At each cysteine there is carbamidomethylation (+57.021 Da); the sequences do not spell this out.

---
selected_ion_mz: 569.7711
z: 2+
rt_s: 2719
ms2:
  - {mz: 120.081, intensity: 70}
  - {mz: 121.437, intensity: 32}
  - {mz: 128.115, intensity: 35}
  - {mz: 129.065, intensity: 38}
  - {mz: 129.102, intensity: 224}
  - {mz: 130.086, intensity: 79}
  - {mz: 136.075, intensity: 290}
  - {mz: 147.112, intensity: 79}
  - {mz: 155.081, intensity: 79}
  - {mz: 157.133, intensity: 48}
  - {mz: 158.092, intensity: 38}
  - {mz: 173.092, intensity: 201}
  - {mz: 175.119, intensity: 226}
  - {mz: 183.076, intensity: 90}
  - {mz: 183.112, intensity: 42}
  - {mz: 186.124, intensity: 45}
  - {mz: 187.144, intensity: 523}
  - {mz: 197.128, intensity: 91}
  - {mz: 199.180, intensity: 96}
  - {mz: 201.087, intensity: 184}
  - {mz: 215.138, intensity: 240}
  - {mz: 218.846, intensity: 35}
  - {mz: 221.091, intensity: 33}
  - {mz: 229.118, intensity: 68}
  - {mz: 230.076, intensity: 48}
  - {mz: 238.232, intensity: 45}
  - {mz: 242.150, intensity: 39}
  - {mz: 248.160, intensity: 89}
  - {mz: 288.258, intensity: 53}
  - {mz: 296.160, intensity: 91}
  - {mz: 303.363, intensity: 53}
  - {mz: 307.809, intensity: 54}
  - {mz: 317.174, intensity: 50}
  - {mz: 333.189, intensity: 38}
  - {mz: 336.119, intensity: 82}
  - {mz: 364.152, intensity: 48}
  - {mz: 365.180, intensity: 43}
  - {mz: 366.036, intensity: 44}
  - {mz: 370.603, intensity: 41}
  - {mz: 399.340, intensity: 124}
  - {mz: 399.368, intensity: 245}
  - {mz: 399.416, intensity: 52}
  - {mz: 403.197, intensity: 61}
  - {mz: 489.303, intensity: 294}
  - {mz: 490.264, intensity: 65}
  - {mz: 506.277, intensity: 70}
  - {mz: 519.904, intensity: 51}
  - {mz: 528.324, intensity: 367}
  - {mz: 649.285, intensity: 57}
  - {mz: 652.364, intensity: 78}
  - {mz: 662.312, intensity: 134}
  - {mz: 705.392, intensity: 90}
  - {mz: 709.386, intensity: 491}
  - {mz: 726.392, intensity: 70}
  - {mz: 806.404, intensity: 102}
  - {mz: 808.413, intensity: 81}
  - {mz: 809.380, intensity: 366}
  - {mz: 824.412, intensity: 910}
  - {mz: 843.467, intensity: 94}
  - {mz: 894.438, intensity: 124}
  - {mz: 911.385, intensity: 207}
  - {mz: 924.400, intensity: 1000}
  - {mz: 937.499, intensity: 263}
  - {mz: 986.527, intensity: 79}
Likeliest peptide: TIDFGDVSER
Match probability: 0.99
Lower-ranked matches: none found
Chemical formula: C48H75N13O19
Share of listed intensity explained: 31%
Bonds covered: 5 of 9
From protein: Polypeptide N-acetylgalactosaminyltransferase (A0A3Q0KBU6)
Species: Schistosoma mansoni
Neutral mass: 1137.528 Da
Order taken from the database: T1-I2, G5-D6, V7-E9
Assigned peaks: 924.40 is y8; 187.14 is a2; 809.38 is y7; 215.14 is b2; 175.12 is y1; 662.31 is y6; 197.13 is b2-H2O; 120.08 is imm. F; 490.26 is y4; 649.29 is b6; 158.09 is y1-NH3
Likely interfering peptide: EALDGYLQTK, charge 2, m/z 569.29; its peaks: 147.11 is y1; 201.09 is b2; 248.16 is y2; 489.30 is y4; 652.36 is y5; 709.39 is y6; 824.41 is y7; 937.50 is y8

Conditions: The origin of the sample is Schistosoma mansoni. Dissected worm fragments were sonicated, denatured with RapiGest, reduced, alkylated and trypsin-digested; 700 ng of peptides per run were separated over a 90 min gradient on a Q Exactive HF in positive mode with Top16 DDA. Sample conditions: material: esophageal fragment of adult worm; time: adult, 45 days after mouse infection. The sample was digested using trypsin. Which instrument? Q Exactive HF.